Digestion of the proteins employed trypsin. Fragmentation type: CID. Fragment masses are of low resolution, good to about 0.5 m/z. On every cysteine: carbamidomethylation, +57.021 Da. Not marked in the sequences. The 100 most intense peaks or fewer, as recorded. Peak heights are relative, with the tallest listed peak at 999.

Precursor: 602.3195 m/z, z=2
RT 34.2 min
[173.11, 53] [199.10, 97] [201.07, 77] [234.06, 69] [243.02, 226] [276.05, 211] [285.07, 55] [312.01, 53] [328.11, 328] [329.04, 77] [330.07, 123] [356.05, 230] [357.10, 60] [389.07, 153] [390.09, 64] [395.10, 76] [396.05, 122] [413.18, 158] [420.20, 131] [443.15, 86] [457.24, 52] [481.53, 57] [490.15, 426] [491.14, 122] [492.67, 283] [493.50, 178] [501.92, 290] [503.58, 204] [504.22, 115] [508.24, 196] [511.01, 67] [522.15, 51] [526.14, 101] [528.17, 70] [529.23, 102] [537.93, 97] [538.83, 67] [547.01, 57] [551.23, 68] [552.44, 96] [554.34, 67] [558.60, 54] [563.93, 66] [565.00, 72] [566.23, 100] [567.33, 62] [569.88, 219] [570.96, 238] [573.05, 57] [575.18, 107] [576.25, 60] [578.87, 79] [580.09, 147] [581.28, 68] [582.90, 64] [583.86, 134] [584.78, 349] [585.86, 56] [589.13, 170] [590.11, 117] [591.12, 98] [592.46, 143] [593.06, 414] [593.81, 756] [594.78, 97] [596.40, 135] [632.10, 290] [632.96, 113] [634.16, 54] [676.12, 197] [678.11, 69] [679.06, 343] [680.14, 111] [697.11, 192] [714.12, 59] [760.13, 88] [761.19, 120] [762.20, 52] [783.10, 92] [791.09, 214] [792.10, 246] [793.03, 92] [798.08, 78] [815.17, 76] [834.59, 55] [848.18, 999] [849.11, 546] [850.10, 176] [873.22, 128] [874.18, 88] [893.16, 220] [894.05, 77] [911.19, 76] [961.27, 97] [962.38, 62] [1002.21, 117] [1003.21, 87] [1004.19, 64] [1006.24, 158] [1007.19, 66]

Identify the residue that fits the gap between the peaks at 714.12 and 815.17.
The peaks are 101.05 apart, matching threonine (T) with residue mass 101.05.

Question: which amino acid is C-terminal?
Residue: arginine (R).

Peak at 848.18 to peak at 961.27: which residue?
Delta = 113.09; match: leucine or isoleucine (L/I) (residue mass 113.08).

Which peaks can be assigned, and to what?
- y2 +TR, 276.05
- y3 +I, 389.07
- y4 +T, 490.15
- y5 +V, 589.13
- y6 +S, 676.12
- y8 +GD, 848.18
- y9 +L, 961.27
- b3 +AGN, 243.02
- b4 +L, 356.05
- b5 +G, 413.18
- b6 +D, 528.17
- b8 +SV, 714.12
- b9 +T, 815.17
- b5-H2O, 395.10
- b5-NH3, 396.05
- b6-NH3, 511.01
- a4, 328.11
- parent-H2O²⁺, 593.06
- b4 13C, 357.10
- y4 13C, 491.14
- y8 13C, 849.11
- y9 13C, 962.38

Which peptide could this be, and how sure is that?
AGNLGDSVTITR [confident, 99%]

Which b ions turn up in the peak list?
b3, b4, b5, b6, b8 and b9.

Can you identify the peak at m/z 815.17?
The ion at m/z 815.17 is b9, corresponding to the first 9 residues (AGNLGDSVT), charge 1+.

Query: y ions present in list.
y2, y3, y4, y5, y6, y8 and y9.

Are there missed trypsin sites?
No missed cleavages.